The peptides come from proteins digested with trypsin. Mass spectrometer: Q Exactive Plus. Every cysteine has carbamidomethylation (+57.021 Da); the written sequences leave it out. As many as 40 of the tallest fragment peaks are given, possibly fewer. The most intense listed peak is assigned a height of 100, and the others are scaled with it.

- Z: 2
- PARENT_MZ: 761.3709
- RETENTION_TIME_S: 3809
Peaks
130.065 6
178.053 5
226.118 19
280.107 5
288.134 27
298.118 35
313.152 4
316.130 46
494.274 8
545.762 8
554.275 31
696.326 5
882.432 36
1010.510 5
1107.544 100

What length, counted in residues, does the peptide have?
The peptide is 13 residues long.

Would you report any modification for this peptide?
Negative.

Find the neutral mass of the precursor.
Subtract 1.00728 from the m/z and multiply the result by 2: 1520.727 Da.

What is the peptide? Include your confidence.
1) EWVPQSVSDFTAR (confidence 99%)

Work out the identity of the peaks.
  226.118 internal PQ
  288.134 a2
  298.118 b2-H2O
  313.152 internal PQS
  316.130 b2
  494.274 y4
  545.762 y10-NH3²⁺
  554.275 y10²⁺
  696.326 y6
  882.432 y8
  1107.544 y10

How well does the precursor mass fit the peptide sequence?
Computed m/z 761.3703, giving +0.8 ppm error.

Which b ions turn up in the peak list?
b2.

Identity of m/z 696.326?
The ion y6 gives the peak at m/z 696.326; it corresponds to the last 6 residues (SDFTAR), charge 1+.